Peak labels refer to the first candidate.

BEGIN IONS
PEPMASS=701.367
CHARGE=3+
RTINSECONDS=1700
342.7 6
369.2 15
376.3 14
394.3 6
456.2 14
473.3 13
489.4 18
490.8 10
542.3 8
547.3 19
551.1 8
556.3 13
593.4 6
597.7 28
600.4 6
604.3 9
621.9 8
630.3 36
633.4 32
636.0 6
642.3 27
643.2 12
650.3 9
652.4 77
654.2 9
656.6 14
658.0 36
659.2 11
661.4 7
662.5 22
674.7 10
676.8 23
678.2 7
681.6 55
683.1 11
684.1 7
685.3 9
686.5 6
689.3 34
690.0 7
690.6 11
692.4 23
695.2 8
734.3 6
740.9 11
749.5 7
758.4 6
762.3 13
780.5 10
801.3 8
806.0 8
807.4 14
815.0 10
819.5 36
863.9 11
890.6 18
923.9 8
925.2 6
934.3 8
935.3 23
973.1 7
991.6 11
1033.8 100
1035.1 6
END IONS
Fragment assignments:
mz,ion
376.3,y_1 +K[TMT6plex]
489.4,y_2 +L
604.3,y_3 +D
819.5,y_6 +GGT
890.6,y_7 +A
991.6,y_8 +T
654.2,b_3 +[TMT6plex]-RS[Phospho]T
456.2,b_5^2+ +QE
556.3,b_7^2+ +SL
642.3,b_9^2+ +TA
807.4,b_13^2+
863.9,b_14^2+ +L
342.7,b_4-H3PO4^2+
547.3,b_7-H2O^2+
593.4,b_9-H3PO4^2+
633.4,b_9-H2O^2+
621.9,b_10-H3PO4^2+
650.3,b_11-H3PO4^2+
740.9,b_12-H2O^2+
758.4,b_13-H3PO4^2+
815.0,b_14-H3PO4^2+
Putative IDs:
1) [TMT6plex]-RS[Phospho]TQESLTAGGTDLK[TMT6plex] - leaning, 75%
2) [TMT6plex]-RST[Phospho]QESLTAGGTDLK[TMT6plex] - doubtful, 15%
3) [TMT6plex]-RSTQES[Phospho]LTAGGTDLK[TMT6plex] - doubtful, 5%
Too few site-determining ions to place the modification firmly.

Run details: Organism: Homo sapiens. Proteolysis: trypsin. Instrument: Orbitrap Fusion Lumos, CID. The fragment scans are low resolution (about ±0.5 m/z).